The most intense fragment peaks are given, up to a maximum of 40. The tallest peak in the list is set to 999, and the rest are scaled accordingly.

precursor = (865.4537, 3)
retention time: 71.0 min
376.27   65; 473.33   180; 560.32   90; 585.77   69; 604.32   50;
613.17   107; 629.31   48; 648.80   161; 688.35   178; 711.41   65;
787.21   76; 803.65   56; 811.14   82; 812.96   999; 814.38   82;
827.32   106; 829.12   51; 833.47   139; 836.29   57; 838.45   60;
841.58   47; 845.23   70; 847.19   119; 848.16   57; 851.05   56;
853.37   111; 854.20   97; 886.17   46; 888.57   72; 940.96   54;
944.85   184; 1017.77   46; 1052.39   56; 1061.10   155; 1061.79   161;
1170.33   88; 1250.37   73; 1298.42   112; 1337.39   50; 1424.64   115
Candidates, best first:
1. [TMT6plex]-QISSSSTGC[Carbamidomethyl]LSSPNATVQSPK[TMT6plex] - fairly high, 90%
Modifications: a TMT 6/10/11-plex tag on the N-terminus, carbamidomethylation on C9 and a TMT 6/10/11-plex tag on K21; Monoisotopic mass: 2593.3423 Da; Precursor mass error: -1.2 ppm; Bond coverage: 6 of 20; Order taken from the database: Q1-S11, P13-V17
Identified fragments:
| m/z | ion |
|---|---|
| 376.27 | y1 |
| 473.33 | y2 |
| 560.32 | y3 |
| 688.35 | y4 |
| 1170.33 | y9 |
| 585.77 | y9^2+ |
| 629.31 | y10^2+ |
| 1424.64 | b12 |
| 1061.79 | b19^2+ |
| 944.85 | b17-18^2+ |
| 1052.39 | b19-18^2+ |

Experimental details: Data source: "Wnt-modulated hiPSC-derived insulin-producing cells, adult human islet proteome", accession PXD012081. The sample was obtained from Homo sapiens. Recorded for this sample: run type: fraction series; material: hiPSC-derived pancreatic endocrine cells and adult pancreatic islets (mixed in TMT pool); extract: basic pH reversed-phase peptide fraction. Digestion enzyme: trypsin. Run on Orbitrap Fusion, fragmented with CID. Fragments were measured at unit resolution, so match them within 0.5 m/z.